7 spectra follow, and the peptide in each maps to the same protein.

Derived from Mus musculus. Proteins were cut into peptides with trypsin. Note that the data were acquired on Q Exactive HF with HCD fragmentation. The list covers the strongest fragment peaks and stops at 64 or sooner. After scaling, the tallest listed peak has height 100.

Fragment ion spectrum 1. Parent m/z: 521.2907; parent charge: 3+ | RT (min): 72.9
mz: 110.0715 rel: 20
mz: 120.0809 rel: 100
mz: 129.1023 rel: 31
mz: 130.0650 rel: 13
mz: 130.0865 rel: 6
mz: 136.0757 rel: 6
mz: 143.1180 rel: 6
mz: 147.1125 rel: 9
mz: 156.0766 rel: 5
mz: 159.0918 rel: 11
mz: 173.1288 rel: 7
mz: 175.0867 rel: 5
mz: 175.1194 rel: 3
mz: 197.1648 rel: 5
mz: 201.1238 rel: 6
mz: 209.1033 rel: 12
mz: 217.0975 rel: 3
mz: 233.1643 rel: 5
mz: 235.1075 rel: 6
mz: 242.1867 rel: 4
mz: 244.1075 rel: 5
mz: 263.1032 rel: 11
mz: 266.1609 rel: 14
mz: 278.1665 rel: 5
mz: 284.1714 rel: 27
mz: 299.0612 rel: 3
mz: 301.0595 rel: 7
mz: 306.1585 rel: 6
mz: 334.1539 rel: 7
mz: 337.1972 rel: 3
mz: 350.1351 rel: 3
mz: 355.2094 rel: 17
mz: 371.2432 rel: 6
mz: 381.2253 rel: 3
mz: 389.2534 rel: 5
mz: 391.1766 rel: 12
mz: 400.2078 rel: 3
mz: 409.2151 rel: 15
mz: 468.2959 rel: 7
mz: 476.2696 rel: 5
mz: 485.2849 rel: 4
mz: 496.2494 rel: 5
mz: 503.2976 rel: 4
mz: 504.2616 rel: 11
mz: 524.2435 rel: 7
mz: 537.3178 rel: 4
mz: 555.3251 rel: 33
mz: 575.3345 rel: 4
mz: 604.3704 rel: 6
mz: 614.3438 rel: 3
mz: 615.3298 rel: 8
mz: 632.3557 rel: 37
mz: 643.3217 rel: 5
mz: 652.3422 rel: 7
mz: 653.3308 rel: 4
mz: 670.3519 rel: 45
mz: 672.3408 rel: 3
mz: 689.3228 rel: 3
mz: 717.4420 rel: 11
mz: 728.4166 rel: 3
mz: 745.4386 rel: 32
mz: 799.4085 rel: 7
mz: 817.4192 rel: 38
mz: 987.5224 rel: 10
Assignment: KLFWGIFDSLAHK 99%
Peak identities: imm. H = 110.0715, imm. F = 120.0809, y1-18 = 129.1023, y1-17 = 130.0865, y1 = 147.1125, imm. W = 159.0918, int(SL-28) = 173.1288, int(SL) = 201.1238, int(AH) = 209.1033, int(FD-28) = 235.1075, b2 = 242.1867, int(WG) = 244.1075, int(FD) = 263.1032, y2-18 = 266.1609, y5(2+) = 278.1665, y2 = 284.1714, int(FW-28) = 306.1585, int(FW) = 334.1539, y3-18 = 337.1972, int(FDS) = 350.1351, y3 = 355.2094, b3-18 = 371.2432, b3 = 389.2534, int(FWG) = 391.1766, y7-18(2+) = 400.2078, y7(2+) = 409.2151, y4 = 468.2959, int(LFWG) = 504.2616, y5-18 = 537.3178, y5 = 555.3251, b4 = 575.3345, b5-18 = 614.3438, b5-17 = 615.3298, b5 = 632.3557, y6-18 = 652.3422, y6-17 = 653.3308, y6 = 670.3519, a6 = 717.4420, b6-17 = 728.4166, b6 = 745.4386, y7-18 = 799.4085, y7 = 817.4192, y9 = 987.5224

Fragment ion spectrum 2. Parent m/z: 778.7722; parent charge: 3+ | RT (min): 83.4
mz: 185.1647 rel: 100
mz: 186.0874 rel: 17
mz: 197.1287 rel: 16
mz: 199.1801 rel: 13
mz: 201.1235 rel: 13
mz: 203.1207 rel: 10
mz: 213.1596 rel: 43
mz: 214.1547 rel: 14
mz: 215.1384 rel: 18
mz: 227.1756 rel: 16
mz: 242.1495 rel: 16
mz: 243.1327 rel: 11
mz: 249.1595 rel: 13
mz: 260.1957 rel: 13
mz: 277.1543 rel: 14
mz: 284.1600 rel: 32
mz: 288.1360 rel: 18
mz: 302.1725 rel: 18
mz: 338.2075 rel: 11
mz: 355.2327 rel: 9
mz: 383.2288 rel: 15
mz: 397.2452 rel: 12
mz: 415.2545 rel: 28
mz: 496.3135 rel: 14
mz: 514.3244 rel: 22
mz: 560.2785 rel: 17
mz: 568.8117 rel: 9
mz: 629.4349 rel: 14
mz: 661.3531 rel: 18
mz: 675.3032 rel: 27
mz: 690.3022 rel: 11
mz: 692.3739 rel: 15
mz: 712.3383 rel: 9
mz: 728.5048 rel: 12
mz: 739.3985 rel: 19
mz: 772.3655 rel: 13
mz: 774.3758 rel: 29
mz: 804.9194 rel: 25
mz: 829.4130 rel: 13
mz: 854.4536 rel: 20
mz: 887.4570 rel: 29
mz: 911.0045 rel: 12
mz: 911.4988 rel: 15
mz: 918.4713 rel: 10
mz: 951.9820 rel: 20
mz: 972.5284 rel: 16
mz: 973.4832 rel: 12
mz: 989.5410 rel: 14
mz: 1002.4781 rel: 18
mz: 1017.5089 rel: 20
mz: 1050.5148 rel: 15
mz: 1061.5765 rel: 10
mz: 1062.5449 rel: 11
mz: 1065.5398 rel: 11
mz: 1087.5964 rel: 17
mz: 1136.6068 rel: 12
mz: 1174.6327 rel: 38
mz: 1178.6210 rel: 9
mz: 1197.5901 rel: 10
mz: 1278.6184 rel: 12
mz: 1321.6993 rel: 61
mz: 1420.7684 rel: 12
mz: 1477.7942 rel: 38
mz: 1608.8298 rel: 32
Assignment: LVSTLLVMGVFSDEDVKQILK 99%
Peak identities: a2 = 185.1647, int(TL-18) = 197.1287, int(LL-28) = 199.1801, b2 = 213.1596, int(TL) = 215.1384, int(LL) = 227.1756, y2 = 260.1957, int(STL-18) = 284.1600, int(VMG) = 288.1360, int(STL) = 302.1725, int(QIL) = 355.2327, b4-18 = 383.2288, int(STLL) = 415.2545, b5-18 = 496.3135, b5 = 514.3244, y5 = 629.4349, y11(2+) = 661.3531, y6 = 728.5048, y13(2+) = 739.3985, y14(2+) = 804.9194, y15(2+) = 854.4536, y19(2+) = 1061.5765, y9 = 1087.5964, y10 = 1174.6327, y11 = 1321.6993, y12 = 1420.7684, y13 = 1477.7942, y14 = 1608.8298
Further peaks fit a co-eluting peptide: QLHELAPSIFFYLVDAEQGR (3+, m/z 778.40): b2 = 242.1495, y5 = 560.2785, y6 = 675.3032, b6 = 692.3739, y7 = 774.3758, y8 = 887.4570, b9 = 989.5410, y9 = 1050.5148, b10 = 1136.6068, y10 = 1197.5901

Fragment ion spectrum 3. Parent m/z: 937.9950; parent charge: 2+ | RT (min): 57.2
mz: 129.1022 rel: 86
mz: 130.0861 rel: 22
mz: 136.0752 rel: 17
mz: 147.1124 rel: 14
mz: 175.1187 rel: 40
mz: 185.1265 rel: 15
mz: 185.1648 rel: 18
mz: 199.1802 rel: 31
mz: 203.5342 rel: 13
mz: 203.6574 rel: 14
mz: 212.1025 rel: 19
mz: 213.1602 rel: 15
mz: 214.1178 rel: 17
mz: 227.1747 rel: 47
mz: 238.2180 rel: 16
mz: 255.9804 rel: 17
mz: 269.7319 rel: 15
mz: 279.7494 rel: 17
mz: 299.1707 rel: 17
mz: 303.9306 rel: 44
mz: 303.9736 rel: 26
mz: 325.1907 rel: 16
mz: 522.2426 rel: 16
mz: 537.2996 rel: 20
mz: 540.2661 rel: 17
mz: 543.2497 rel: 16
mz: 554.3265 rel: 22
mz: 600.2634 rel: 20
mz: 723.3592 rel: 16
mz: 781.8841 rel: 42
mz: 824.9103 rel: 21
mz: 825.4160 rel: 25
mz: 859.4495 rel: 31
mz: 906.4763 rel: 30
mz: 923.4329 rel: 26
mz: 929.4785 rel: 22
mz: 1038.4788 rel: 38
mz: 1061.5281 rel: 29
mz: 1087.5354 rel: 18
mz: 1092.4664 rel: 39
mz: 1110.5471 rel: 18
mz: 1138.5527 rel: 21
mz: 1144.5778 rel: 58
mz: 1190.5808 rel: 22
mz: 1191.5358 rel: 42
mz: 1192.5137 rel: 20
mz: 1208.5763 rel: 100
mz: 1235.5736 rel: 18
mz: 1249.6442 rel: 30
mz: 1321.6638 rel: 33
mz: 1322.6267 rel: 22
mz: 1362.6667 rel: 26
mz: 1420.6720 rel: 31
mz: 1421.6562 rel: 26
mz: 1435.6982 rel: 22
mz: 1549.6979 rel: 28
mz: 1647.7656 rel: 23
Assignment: IIVNNLGIDEASWM[Oxidation]KR 99%
Peak identities: y1 = 175.1187, a2 = 199.1802, b2 = 227.1747, b5-17 = 537.2996, b5 = 554.3265, y5 = 723.3592, y14(2+) = 824.9103, y14(2+) iso1 = 825.4160, y7 = 923.4329, p-17(2+) = 929.4785, y8 = 1038.4788, y10-64 = 1144.5778, y10-18 = 1190.5808, y10-17 = 1191.5358, y10 = 1208.5763, y11 = 1321.6638, y12 = 1435.6982

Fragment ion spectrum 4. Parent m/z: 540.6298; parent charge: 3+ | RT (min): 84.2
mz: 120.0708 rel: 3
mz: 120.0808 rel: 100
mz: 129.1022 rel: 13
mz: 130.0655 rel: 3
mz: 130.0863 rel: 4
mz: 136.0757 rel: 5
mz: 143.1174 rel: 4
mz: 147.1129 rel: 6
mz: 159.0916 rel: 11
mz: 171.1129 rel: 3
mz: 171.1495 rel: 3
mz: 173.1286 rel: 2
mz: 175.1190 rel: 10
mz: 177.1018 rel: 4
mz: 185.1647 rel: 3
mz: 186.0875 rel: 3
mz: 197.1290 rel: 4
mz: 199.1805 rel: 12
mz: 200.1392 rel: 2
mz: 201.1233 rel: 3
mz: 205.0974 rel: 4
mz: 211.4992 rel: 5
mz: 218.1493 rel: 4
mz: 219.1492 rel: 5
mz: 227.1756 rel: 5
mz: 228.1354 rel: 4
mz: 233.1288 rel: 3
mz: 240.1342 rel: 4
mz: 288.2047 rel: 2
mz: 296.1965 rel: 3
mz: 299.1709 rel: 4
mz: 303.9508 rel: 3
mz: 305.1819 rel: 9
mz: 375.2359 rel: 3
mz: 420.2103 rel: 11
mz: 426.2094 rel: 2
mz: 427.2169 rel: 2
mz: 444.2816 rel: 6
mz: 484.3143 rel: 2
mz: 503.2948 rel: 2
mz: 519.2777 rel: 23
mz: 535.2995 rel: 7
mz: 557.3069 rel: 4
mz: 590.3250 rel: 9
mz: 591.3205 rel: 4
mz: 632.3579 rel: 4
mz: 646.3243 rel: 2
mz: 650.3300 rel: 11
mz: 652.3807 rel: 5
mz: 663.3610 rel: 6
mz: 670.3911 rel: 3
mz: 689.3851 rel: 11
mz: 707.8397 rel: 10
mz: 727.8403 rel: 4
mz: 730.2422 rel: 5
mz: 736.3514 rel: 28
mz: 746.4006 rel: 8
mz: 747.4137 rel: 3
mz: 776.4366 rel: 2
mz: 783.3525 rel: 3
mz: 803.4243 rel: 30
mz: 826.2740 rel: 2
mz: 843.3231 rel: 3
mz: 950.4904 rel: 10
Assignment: LLWGSLFGGGLVDSAK 99%
Peak identities: imm. F = 120.0808, y1-18 = 129.1022, y1-17 = 130.0863, int(GL-28) = 143.1174, y1 = 147.1129, imm. W = 159.0916, int(GL) = 171.1129, int(FG-28) = 177.1018, a2 = 199.1805, y2-18 = 200.1392, y2-17 = 201.1233, int(FG) = 205.0974, y2 = 218.1493, b2 = 227.1756, int(GGL) = 228.1354, y3 = 305.1819, y4 = 420.2103, y5 = 519.2777, b5 = 557.3069, y6 = 632.3579, b6-18 = 652.3807, b6 = 670.3911, y7 = 689.3851, y8 = 746.4006, y9 = 803.4243, y10 = 950.4904

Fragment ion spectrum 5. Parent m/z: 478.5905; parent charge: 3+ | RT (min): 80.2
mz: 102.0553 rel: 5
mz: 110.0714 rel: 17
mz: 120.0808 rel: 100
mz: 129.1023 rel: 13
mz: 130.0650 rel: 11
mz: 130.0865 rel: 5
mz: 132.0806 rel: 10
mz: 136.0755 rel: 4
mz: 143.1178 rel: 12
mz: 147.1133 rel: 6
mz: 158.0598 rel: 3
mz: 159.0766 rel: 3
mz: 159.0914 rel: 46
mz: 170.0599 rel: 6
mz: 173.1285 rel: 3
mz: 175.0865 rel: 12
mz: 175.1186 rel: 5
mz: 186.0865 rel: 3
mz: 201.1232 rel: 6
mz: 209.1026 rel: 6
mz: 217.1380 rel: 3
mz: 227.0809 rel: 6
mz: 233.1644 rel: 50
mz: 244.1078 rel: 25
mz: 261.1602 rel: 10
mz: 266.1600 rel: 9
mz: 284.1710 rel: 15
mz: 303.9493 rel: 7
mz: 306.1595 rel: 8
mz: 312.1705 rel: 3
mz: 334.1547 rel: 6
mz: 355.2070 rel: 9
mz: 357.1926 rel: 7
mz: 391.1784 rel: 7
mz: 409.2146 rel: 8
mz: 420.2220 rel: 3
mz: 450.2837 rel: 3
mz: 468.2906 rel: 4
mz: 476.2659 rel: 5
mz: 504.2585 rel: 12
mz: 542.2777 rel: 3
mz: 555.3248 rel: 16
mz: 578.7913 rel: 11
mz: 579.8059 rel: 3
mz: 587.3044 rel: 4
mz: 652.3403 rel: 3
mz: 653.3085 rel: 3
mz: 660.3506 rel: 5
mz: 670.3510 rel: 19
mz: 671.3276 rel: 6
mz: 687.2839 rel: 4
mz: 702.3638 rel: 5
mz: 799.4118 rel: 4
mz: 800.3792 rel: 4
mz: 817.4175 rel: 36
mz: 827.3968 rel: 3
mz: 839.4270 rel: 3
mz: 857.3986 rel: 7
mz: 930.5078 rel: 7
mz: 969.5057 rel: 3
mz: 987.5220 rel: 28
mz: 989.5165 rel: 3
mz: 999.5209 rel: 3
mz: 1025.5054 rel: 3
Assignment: LFWGIFDSLAHK 99%
Peak identities: imm. H = 110.0714, imm. F = 120.0808, y1-18 = 129.1023, y1-17 = 130.0865, y1 = 147.1133, imm. W = 159.0914, int(SL-28) = 173.1285, int(SL) = 201.1232, int(AH) = 209.1026, a2 = 233.1644, int(WG) = 244.1078, b2 = 261.1602, y2-18 = 266.1600, y2 = 284.1710, int(FW-28) = 306.1595, int(FW) = 334.1547, y3 = 355.2070, int(WGI) = 357.1926, int(FWG) = 391.1784, y7(2+) = 409.2146, y4-18 = 450.2837, y4 = 468.2906, a4 = 476.2659, b4 = 504.2585, y5 = 555.3248, y10-17(2+) = 578.7913, y10(2+) = 587.3044, y6-18 = 652.3403, y6 = 670.3510, y7-18 = 799.4118, y7 = 817.4175, y8 = 930.5078, y9-18 = 969.5057, y9 = 987.5220

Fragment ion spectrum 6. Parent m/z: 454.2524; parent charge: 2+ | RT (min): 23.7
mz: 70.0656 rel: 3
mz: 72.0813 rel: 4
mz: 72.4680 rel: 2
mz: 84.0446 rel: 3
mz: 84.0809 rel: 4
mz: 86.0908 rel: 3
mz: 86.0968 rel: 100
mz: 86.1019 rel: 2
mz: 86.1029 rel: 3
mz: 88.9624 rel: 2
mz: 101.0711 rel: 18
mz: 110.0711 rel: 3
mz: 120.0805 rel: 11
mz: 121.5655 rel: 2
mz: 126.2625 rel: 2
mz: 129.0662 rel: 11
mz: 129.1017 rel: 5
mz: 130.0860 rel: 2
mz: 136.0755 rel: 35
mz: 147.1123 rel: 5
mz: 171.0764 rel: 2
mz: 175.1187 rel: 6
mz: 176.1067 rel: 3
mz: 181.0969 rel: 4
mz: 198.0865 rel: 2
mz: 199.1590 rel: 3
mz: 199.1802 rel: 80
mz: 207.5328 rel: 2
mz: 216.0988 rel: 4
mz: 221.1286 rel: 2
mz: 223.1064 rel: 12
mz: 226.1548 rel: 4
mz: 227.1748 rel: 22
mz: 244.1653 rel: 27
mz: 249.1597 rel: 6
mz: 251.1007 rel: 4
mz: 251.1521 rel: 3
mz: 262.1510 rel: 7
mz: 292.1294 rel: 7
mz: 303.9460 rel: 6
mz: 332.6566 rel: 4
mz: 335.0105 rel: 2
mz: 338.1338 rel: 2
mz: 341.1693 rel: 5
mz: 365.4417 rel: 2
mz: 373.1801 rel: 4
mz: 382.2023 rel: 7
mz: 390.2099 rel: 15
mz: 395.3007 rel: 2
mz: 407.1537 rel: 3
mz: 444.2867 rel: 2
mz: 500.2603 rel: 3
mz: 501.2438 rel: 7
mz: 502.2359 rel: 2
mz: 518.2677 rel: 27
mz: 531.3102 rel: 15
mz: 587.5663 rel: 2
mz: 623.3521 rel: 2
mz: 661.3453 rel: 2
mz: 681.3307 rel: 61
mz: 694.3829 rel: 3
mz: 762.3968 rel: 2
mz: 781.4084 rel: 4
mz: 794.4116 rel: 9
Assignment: LLYQQSR 99%
Peak identities: imm. Q-17 = 84.0446, imm. L/I = 86.0968, imm. Q = 101.0711, imm. Y = 136.0755, y1 = 175.1187, int(QS-18) = 198.0865, a2 = 199.1802, int(QS) = 216.0988, b2 = 227.1748, y2 = 262.1510, int(YQ) = 292.1294, y5-17(2+) = 332.6566, y5(2+) = 341.1693, y3-17 = 373.1801, y3 = 390.2099, y4-18 = 500.2603, y4-17 = 501.2438, y4 = 518.2677, y5 = 681.3307, y6 = 794.4116

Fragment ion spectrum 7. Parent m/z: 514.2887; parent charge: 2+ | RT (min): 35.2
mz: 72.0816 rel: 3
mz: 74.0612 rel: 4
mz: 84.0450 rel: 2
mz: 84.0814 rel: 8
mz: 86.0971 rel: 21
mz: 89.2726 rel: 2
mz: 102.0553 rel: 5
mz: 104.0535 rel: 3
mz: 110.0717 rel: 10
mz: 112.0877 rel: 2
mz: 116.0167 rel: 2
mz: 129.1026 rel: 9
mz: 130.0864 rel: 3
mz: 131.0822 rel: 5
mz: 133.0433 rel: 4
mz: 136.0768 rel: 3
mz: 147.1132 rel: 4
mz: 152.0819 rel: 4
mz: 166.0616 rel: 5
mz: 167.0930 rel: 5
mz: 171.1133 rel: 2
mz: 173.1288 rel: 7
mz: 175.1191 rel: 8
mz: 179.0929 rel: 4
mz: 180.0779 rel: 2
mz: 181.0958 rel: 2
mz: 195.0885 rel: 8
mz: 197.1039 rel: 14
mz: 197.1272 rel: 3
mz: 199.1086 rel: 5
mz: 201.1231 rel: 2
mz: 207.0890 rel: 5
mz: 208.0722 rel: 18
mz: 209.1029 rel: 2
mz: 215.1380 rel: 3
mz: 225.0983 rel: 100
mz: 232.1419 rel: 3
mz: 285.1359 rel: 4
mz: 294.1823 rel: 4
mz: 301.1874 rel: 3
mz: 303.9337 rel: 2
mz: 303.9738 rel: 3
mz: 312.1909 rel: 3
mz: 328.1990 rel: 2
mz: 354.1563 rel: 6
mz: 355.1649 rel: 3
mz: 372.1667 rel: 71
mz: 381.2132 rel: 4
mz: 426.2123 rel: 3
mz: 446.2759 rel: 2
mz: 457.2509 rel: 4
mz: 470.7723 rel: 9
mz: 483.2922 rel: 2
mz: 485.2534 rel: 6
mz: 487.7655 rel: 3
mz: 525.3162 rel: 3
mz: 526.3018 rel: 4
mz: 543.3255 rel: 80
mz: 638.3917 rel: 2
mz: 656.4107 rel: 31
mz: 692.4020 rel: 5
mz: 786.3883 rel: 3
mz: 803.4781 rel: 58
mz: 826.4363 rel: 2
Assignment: SHFIPTIGR 99%
Peak identities: imm. T = 74.0612, imm. L/I = 86.0971, imm. H = 110.0717, imm. R-17 = 112.0877, int(IG) = 171.1133, y1 = 175.1191, int(PT-18) = 181.0958, a2 = 197.1039, int(TI-18) = 197.1272, int(PT) = 199.1086, b2-18 = 207.0890, int(TI) = 215.1380, b2 = 225.0983, y2 = 232.1419, int(HF) = 285.1359, int(IPT-18) = 294.1823, int(IPT) = 312.1909, y3-17 = 328.1990, b3-18 = 354.1563, b3 = 372.1667, y4 = 446.2759, y8(2+) = 470.7723, b4 = 485.2534, y5-18 = 525.3162, y5-17 = 526.3018, y5 = 543.3255, y6 = 656.4107, y7 = 803.4781

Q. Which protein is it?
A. Ryanodine receptor 1 (Ryr1, E9PZQ0).